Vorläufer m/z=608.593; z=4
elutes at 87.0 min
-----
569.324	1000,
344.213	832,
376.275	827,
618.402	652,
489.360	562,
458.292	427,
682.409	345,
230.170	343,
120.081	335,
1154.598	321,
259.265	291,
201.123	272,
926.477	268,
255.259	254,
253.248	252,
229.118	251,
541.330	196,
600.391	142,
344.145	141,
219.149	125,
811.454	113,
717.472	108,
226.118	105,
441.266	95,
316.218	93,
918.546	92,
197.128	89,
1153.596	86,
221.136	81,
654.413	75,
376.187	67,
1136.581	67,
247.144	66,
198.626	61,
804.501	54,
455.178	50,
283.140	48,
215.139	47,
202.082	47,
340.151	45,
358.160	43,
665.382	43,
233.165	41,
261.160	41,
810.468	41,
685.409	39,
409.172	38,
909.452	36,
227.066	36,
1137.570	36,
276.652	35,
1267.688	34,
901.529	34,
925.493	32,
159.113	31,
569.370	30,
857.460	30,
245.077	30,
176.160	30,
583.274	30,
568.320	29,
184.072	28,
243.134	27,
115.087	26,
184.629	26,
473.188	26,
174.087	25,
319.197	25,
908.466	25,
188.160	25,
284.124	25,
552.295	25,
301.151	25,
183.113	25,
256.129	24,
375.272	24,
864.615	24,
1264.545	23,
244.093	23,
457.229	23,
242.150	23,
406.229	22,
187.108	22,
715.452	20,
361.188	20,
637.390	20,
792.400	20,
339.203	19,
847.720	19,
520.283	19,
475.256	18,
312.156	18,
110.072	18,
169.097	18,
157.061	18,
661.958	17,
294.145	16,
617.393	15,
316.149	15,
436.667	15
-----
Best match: [TMT6plex]-NPQLQ[Deamidated]DLDIFVNSVEIK[TMT6plex]
ID confidence: 0.98
Molecular formula: C104[13C]8H181N23[15N]2O34
Calculated mass: 2430.3412 Da
Order not shown by the fragments: L7-D8, I9-V11
Peaks accounted for: 376.275 -> y1 | 489.360 -> y2 | 618.402 -> y3 | 717.472 -> y4 | 804.501 -> y5 | 918.546 -> y6 | 344.213 -> b1 | 441.266 -> b2 | 569.324 -> b3 | 682.409 -> b4 | 811.454 -> b5 | 926.477 -> b6 | 1154.598 -> b8 | 600.391 -> y3-H2O | 552.295 -> b3-NH3 | 665.382 -> b4-NH3 | 908.466 -> b6-H2O | 909.452 -> b6-NH3 | 1136.581 -> b8-H2O | 1137.570 -> b8-NH3 | 316.218 -> a1 | 541.330 -> a3 | 654.413 -> a4 | 159.113 -> int(SV-CO) | 169.097 -> int(SV-H2O) | 174.087 -> int(NS-CO) | 184.072 -> int(NS-H2O) | 187.108 -> int(SV) | 201.123 -> int(DL-CO) | 202.082 -> int(NS) | 215.139 -> int(LQ[Deamidated]-CO) | 219.149 -> int(FV-CO) | 226.118 -> int(PQ) | 229.118 -> int(DL) | 233.165 -> int(IF-CO) | 242.150 -> int(QL) | 243.134 -> int(LQ[Deamidated]) | 245.077 -> int(Q[Deamidated]D) | 247.144 -> int(FV) | 261.160 -> int(IF) | 283.140 -> int(VNS-H2O) | 301.151 -> int(VNS) | 316.149 -> int(SVE) | 339.203 -> int(PQL) | 344.145 -> int(DLD) | 358.160 -> int(LQ[Deamidated]D) | 361.188 -> int(FVN) | 376.187 -> int(DIF) | 457.229 -> int(DLDI) | 473.188 -> int(Q[Deamidated]DLD) | 475.256 -> int(DIFV) | 583.274 -> int(PQLQ[Deamidated]D) | 120.081 -> immonium F | 230.170 -> whole tag

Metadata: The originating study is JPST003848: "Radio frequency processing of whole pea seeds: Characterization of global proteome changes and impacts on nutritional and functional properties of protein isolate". Sample organism: Lathyrus oleraceus subsp. oleraceus. Conditions of this sample: material: seed protein isolate. Proteolytic enzyme: trypsin. What were the spectra measured on? Q Exactive.